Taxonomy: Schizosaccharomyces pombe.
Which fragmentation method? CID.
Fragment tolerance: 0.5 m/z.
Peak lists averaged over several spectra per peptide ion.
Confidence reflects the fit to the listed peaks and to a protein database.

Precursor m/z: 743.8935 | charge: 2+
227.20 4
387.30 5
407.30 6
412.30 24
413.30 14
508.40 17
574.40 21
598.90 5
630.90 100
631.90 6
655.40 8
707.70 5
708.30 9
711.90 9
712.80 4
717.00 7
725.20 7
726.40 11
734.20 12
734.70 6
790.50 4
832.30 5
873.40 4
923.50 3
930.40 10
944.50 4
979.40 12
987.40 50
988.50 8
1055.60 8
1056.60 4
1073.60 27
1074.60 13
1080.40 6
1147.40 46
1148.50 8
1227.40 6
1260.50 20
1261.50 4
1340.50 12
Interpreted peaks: 227.20 -> b2 | 407.30 -> y3 | 508.40 -> y4 | 574.40 -> y10^2 | 630.90 -> y11^2 | 655.40 -> y5 | 708.30 -> y6-H2O | 726.40 -> y6 | 734.70 -> p-H2O^2 | 832.30 -> b8 | 873.40 -> y7 | 930.40 -> y8 | 979.40 -> b9 | 987.40 -> y9 | 988.50 -> y9 isotope | 1080.40 -> b10 | 1147.40 -> y10 | 1148.50 -> y10 isotope | 1227.40 -> b11 | 1260.50 -> y11 | 1261.50 -> y11 isotope | 1340.50 -> b12
What it could be:
#1 LIIC[+57.0215]GGM[+15.9949]AFTFLK, probability 99%
Chemical formula: C69H111N15O17S2; Protein: Phosphoglycerate kinase (pgk1, O60101); Location: 231-243